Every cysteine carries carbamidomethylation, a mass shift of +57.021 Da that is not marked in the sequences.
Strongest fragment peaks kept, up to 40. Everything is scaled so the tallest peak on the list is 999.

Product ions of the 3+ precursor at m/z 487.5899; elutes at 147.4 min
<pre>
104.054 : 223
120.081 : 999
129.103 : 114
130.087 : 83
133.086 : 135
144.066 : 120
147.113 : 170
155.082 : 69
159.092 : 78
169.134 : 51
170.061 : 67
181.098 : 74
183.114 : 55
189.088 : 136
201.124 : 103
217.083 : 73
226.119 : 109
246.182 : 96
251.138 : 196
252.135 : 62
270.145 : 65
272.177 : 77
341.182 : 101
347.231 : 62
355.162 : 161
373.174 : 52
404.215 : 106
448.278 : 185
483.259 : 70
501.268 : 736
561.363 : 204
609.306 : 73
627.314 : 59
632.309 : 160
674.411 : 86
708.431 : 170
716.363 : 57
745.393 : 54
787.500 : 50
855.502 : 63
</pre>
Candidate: EVFPTAALMPGAEK
Confidence in the match: probable, 90%
Mods: none | Error: +6.7 ppm | Explained intensity: 66% | Backbone bonds with an ion: 5 of 13 | Source protein: Pseudouridine-5'-phosphatase (PUDP, Q08623) | Order not fixed by the main ion series: E1-A7, G11-E13
Peak annotations: imm. M = 104.054; imm. F = 120.081; y1-H2O = 129.103; y1-NH3 = 130.087; y1 = 147.113; int(PG) = 155.082; a2 = 201.124; int(PGA) = 226.119; y5++ = 251.138; int(PTA-H2O) = 252.135; int(PTA) = 270.145; int(PTAA) = 341.182; int(PGAE) = 355.162; y4 = 404.215; y5-H2O = 483.259; y5 = 501.268; b6-H2O = 627.314; y6 = 632.309; b7 = 716.363; y7 = 745.393

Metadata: Biological source: Homo sapiens. Sample details: material: colorectal tissue, microdissected cells (FFPE); clinical group: adenoma. Digestion enzyme: trypsin. Method used for fragmentation: HCD.